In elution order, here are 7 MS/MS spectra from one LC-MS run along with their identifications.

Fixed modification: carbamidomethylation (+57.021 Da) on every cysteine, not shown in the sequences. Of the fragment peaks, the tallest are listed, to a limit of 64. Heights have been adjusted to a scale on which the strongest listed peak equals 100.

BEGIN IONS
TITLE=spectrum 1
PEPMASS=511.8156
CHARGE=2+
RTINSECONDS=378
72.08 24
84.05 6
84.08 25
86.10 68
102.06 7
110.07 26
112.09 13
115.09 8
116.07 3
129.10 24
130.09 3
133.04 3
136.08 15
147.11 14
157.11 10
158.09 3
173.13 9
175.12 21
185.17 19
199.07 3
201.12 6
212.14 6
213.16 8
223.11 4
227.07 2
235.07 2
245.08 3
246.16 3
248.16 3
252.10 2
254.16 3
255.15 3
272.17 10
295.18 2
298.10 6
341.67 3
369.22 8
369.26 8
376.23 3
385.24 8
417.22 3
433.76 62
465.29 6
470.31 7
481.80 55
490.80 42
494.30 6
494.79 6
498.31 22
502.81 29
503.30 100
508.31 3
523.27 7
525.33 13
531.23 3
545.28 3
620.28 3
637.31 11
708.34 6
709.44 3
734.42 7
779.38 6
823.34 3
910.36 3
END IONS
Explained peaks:
175.12 → y1 +R
272.17 → y2 +P
525.33 → y4 +PR
213.16 → b2 +VI
369.26 → b3 +R
498.31 → b4 +E
376.23 → b6^2 +PR
157.11 → y1-H2O
158.09 → y1-NH3
254.16 → y2-H2O
255.15 → y2-NH3
508.31 → y4-NH3
734.42 → b6-NH3
185.17 → a2
470.31 → a4
502.81 → prec-H2O^2
503.30 → prec-NH3^2
72.08 → V immonium
84.05 → E-H2O immonium
86.10 → L/I immonium
102.06 → E immonium
112.09 → R-NH3 immonium
Plausible peptides: {"VIREPRPR": "confident, 98%"}

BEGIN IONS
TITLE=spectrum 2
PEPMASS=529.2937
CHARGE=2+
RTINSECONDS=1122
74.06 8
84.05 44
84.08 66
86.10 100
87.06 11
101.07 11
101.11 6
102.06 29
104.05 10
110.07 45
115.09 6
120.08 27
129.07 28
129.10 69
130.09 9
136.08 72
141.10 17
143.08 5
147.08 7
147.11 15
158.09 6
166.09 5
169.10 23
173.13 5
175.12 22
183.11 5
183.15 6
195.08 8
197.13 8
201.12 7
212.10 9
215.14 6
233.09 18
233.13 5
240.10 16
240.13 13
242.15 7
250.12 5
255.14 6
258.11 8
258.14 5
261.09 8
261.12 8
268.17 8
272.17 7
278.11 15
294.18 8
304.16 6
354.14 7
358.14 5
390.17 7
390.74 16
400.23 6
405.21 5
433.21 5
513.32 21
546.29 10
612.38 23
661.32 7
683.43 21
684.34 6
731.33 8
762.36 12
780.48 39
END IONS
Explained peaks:
175.12 → y1 +R
272.17 → y2 +P
400.23 → y3 +Q
513.32 → y4 +I
612.38 → y5 +V
683.43 → y6 +A
780.48 → y7 +P
390.74 → y7^2
278.11 → b2 +YN
158.09 → y1-NH3
255.14 → y2-NH3
261.09 → b2-NH3
358.14 → b3-NH3
250.12 → a2
268.17 → internal-PAV
84.05 → Q-NH3 immonium
86.10 → L/I immonium
87.06 → N immonium
101.07 → Q immonium
136.08 → Y immonium
Plausible peptides: {"YNPAVIQPR": "confident, 99%"}

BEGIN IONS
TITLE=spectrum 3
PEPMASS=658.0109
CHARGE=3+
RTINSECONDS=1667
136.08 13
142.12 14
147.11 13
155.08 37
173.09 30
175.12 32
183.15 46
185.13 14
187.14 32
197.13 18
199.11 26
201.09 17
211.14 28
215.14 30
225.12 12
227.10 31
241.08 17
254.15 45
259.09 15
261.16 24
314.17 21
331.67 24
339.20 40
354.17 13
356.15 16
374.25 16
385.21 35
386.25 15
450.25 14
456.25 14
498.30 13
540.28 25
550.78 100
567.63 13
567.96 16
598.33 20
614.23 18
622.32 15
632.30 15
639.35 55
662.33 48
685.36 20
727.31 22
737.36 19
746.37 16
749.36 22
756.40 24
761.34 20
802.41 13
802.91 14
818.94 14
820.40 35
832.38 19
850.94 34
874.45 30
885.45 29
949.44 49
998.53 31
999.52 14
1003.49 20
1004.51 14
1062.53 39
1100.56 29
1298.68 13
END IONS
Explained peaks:
175.12 → y1 +R
450.25 → y3 +M(ox)K
662.33 → y5 +PD
331.67 → y5^2
749.36 → y6 +S
820.40 → y7 +A
949.44 → y8 +E
1062.53 → y9 +I
802.41 → y14^2
850.94 → y15^2 +P
567.63 → y15^3
173.09 → b2 +AT
386.25 → y3-CH4SO
598.33 → y5-CH4SO
685.36 → y6-CH4SO
756.40 → y7-CH4SO
885.45 → y8-CH4SO
998.53 → y9-CH4SO
1298.68 → y12-CH4SO
737.36 → y13-NH3^2
818.94 → y15-CH4SO^2
155.08 → b2-H2O
254.15 → b3-H2O
314.17 → internal-IEA
339.20 → internal-PLQ
456.25 → internal-NVIE
540.28 → internal-PLQSN
639.35 → internal-PLQSNV
567.96 → y15^3+i
802.91 → y14^2+i
Plausible peptides: {"ATVPLQSNVIEASPDM(ox)KR": "confident, 99%"}

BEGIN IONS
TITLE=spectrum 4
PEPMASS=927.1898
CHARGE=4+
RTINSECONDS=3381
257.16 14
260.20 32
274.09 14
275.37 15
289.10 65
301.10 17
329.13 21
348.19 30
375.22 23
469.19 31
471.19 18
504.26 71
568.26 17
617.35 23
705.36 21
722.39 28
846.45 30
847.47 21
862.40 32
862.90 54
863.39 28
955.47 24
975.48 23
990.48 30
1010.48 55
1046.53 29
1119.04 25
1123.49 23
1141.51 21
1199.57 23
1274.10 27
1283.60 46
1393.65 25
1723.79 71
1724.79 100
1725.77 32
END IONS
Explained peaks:
260.20 → y2 +IK
375.22 → y3 +D
504.26 → y4 +E
617.35 → y5 +I
846.45 → y7 +TQ
1046.53 → y9 +AE
1723.79 → y15
862.40 → y15^2
990.48 → y18^2 +AGK
1119.04 → y21^2 +GTV
348.19 → b3 +TFV
722.39 → b6 +FNI
1010.48 → b9 +CGA
1141.51 → b10 +M
1274.10 → y24-H2O^2
705.36 → b6-NH3
1123.49 → b10-H2O
257.16 → internal-AGK
289.10 → internal-CGA
329.13 → internal-PAC
862.90 → y15^2+i
1724.79 → y15+i
Plausible peptides: {"TFVFNICGAMPACGTVAGKPAYGCEAETQIEDIK": "fairly confident, 90%"}

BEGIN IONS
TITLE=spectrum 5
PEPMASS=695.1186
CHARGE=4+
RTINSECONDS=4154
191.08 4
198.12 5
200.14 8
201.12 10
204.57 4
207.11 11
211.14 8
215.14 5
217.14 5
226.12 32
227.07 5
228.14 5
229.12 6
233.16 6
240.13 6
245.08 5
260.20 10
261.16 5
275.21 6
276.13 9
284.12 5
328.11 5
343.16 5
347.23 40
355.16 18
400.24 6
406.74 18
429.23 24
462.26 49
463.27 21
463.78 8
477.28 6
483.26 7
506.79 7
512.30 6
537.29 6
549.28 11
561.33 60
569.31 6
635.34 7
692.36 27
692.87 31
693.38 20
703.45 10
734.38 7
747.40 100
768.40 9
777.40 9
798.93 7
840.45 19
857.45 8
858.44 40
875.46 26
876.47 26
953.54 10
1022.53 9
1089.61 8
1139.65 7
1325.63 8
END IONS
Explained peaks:
260.20 → y2 +LK
347.23 → y3 +S
462.26 → y4 +D
561.33 → y5 +V
747.40 → y6 +W
875.46 → y7 +Q
1022.53 → y8 +F
1325.63 → y11 +DTS
857.45 → y7-H2O
858.44 → y7-NH3
429.23 → y7-H2O^2
198.12 → internal-PQ-CO
201.12 → internal-LS
211.14 → internal-IP
226.12 → internal-PQ
227.07 → internal-ED-H2O
229.12 → internal-VE
233.16 → internal-IF-CO
245.08 → internal-ED
261.16 → internal-IF
276.13 → internal-FQ
355.16 → internal-PQE
483.26 → internal-PQEK
876.47 → y7+i
Plausible peptides: {"AIPQEKPIFLSVEDTSFQWVDSLK": "fairly confident, 90%"}

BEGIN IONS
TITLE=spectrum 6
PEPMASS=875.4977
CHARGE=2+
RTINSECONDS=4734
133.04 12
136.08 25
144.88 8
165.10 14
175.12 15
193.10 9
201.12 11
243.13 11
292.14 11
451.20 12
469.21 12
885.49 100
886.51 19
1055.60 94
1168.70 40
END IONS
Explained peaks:
175.12 → y1 +R
885.49 → y8
1055.60 → y10 +GL
1168.70 → y11 +L
469.21 → b4
451.20 → b4-H2O
193.10 → a2
136.08 → Y immonium
Plausible peptides: {"GYFTLLGLPAMLQAVR": "fairly confident, 90%"}

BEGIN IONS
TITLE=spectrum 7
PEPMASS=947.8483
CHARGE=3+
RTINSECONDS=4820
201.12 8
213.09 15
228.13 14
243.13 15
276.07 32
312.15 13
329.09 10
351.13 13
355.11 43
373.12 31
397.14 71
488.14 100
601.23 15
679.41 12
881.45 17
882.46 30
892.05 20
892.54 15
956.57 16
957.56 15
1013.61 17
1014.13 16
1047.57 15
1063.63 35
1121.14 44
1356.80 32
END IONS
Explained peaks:
1356.80 → y12
892.05 → y16^2
956.57 → y17^2 +E
1063.63 → y19^2 +TL
1121.14 → y20^2 +D
213.09 → b2 +(pyro)-QT
373.12 → b3 +C
488.14 → b4 +D
601.23 → b5 +L
355.11 → b3-H2O
201.12 → internal-SL
243.13 → internal-LE
276.07 → internal-CD
Plausible peptides: {"(pyro)-QTCDLDTLESLLLTAADRPKPLLFK": "fairly confident, 90%"}

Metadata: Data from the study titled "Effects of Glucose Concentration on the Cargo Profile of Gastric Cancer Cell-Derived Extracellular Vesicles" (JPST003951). Sample from Mus musculus. Recorded for this sample: strain: GAN-KP gastric cancer cells; material: extracellular vesicles from conditioned medium. Cleaved with trypsin. Spectrometer: Q Exactive.